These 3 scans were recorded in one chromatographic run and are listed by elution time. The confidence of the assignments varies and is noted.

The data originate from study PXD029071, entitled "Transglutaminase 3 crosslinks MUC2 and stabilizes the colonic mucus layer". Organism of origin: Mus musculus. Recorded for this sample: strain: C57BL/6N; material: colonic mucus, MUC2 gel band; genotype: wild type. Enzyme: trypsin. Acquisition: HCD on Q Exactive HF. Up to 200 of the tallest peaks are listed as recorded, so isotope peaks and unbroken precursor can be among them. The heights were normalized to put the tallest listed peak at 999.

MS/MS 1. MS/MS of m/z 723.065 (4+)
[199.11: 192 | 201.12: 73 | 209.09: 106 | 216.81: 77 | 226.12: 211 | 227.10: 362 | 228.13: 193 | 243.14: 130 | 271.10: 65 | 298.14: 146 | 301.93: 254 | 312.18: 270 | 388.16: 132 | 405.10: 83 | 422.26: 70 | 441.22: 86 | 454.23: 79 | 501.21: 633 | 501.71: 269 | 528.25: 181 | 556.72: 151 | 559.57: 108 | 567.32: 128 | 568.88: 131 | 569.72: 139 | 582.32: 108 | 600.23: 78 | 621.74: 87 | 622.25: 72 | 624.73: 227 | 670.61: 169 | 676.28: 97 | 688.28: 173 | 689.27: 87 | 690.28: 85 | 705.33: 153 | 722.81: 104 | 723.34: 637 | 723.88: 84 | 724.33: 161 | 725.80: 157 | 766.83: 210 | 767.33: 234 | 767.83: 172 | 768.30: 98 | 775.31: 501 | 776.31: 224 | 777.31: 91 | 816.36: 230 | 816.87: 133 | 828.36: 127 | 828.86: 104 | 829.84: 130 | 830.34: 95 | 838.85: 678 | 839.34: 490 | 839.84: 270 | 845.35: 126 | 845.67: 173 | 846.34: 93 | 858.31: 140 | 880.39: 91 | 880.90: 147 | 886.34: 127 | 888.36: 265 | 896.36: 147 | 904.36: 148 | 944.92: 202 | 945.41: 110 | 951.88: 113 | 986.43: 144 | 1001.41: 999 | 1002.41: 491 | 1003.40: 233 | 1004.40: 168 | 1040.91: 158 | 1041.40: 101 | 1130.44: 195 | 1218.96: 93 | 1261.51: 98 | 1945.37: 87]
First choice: INKPEVQC(+57.02)EDPEAVQEPESC(+57.02)SEHR with a sodium ion in place of a proton (+21.982 Da) (unlocalised) (90%)
Annotation:
1001.41  y8
838.85  y14++
501.21  y8++
775.31  y6
1002.41  y8 M+1
839.34  y14++ M+1
227.10  internal-PE
312.18  y2
839.84  y14++ M+2
501.71  y8++ M+1
816.36  b14++
766.83  b13++
944.92  b16++
1130.44  y9
228.13  b2
199.11  internal-PE-CO
528.25  y4
688.28  y5
1040.91  y17++
556.72  y9-H2O++
904.36  y7
880.90  b15++ M+1
896.36  y15++
388.16  y6++
243.14  internal-NK
829.84  y14-H2O++
886.34  y7-H2O
845.35  y21+++
951.88  y16-H2O++
945.41  b16++ M+1
559.57  y14+++
582.32  b5
209.09  internal-PE-H2O
1218.96  y20++
880.39  b15++
441.22  y3
405.10  internal-C(+57.02)ED
454.23  internal-PEVQ

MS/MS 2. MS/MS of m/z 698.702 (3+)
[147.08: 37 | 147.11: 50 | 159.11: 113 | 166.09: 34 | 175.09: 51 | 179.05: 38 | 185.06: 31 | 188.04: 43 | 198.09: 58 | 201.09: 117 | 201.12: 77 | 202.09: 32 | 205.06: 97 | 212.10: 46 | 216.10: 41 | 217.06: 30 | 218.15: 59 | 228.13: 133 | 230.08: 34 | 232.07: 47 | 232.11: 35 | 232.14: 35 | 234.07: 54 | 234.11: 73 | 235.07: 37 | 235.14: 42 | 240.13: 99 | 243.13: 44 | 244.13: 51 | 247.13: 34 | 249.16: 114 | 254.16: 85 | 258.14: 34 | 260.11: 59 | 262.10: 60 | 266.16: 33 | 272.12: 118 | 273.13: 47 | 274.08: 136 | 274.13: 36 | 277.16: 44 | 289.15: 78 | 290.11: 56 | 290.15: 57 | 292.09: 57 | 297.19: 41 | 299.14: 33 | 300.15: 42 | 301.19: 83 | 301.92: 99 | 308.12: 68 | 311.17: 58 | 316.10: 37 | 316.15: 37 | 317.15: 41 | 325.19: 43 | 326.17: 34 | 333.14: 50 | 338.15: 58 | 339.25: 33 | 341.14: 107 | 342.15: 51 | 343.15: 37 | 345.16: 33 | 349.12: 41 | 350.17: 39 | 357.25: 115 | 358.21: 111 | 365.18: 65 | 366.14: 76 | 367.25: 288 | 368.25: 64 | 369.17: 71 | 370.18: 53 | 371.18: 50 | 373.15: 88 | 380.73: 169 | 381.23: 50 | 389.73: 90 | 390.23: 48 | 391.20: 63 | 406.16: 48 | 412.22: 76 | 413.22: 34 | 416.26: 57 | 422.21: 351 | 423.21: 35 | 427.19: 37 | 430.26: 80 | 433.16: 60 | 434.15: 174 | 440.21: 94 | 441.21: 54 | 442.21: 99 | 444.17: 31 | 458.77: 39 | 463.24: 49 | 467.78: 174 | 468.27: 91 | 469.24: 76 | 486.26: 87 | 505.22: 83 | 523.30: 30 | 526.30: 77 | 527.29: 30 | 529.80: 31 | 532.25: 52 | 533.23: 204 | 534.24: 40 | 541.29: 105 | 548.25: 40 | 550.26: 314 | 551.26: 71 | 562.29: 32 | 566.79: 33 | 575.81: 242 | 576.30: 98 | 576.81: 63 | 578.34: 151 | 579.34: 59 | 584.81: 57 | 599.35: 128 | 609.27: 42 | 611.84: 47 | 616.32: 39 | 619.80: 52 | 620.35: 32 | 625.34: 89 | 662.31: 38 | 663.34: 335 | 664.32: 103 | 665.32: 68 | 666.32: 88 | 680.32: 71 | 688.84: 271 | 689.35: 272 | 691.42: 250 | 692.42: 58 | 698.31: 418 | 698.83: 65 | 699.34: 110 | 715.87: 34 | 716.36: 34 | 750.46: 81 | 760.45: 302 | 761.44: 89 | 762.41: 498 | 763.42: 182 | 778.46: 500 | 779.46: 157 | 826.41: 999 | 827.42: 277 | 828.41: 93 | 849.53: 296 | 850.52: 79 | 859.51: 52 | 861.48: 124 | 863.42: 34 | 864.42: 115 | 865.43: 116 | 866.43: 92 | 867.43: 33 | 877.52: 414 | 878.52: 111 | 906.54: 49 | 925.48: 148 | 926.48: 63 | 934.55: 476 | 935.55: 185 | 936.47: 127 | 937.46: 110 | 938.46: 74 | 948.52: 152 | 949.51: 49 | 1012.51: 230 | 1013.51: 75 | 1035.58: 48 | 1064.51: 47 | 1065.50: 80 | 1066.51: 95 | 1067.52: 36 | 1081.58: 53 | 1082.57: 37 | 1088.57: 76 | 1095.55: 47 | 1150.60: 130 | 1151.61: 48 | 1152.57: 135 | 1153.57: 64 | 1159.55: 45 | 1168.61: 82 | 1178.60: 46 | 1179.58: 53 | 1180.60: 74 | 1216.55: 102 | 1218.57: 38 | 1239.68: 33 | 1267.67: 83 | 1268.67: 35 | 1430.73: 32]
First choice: none found

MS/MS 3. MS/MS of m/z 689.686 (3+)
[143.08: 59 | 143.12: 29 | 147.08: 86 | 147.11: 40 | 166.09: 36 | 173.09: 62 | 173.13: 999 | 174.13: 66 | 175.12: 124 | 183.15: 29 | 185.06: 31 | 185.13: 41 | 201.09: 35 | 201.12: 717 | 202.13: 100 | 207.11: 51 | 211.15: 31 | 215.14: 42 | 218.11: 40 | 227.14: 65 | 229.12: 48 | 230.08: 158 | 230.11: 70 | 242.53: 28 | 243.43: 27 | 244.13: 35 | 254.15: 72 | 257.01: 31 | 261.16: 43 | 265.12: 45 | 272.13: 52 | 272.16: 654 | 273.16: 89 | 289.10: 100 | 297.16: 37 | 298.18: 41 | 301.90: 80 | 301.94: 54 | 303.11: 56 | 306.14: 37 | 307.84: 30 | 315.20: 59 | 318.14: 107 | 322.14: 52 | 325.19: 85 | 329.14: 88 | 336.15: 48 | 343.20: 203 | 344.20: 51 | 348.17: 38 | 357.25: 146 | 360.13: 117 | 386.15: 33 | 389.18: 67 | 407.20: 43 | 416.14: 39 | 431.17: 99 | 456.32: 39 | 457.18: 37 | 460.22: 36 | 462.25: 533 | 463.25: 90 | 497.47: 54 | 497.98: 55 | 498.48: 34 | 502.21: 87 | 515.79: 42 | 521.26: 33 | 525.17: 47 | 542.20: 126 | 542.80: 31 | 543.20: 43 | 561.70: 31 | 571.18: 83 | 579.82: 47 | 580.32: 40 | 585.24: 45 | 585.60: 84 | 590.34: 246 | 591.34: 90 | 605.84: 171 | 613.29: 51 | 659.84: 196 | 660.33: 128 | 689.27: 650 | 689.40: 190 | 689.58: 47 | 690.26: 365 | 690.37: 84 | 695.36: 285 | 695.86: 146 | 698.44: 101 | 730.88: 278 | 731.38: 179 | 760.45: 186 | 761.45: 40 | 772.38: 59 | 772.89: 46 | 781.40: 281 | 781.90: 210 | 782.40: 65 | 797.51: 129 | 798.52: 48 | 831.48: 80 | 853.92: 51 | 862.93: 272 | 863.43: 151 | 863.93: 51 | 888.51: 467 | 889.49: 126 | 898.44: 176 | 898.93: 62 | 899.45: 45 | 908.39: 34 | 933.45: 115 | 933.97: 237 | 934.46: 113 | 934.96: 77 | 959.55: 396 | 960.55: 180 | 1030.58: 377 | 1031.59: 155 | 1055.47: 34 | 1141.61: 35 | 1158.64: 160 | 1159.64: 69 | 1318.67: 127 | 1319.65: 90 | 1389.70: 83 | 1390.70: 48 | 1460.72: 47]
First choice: SLAAYTAAC(+57.02)QAAGAAVKPW(+3.99)R (90%)
Order not fixed by the main ion series: S1-L2, A15-V16, P18-W19
Annotation:
173.13  a2
201.12  b2
272.16  b3
462.25  y3
888.51  y8
959.55  y9
1030.58  y10
695.36  y13++
781.40  y15++
730.88  y14++
862.93  y16++
590.34  y4
933.97  y18++
781.90  y15++ M+1
343.20  b4
659.84  y12++
760.45  y6
960.55  y9 M+1
731.38  y14++ M+1
898.44  y17++
1158.64  y11
1031.59  y10 M+1
863.43  y16++ M+1
695.86  y13++ M+1
660.33  b7-H2O
1318.67  y12
175.12  y1
360.13  internal-AC(+57.02)Q
318.14  internal-AYT-H2O
202.13  b2 M+1
289.10  internal-C(+57.02)Q
431.17  internal-AAC(+57.02)Q
463.25  y3 M+1
273.16  b3 M+1
325.19  b4-H2O
1389.70  y13
831.48  y7
254.15  b3-H2O
1159.64  y11 M+1
174.13  a2 M+1
173.09  internal-TA
315.20  a4
143.08  internal-AA
303.11  internal-AAC(+57.02)
853.92  y16-H2O++
863.93  y16++ M+2
344.20  b4 M+1
336.15  internal-AYT
1390.70  y13 M+1
579.82  y11++
265.12  internal-YT
515.79  y10++
185.13  internal-LA
580.32  y11++ M+1
348.17  y2-NH3
1141.61  y11-NH3
244.13  internal-TAA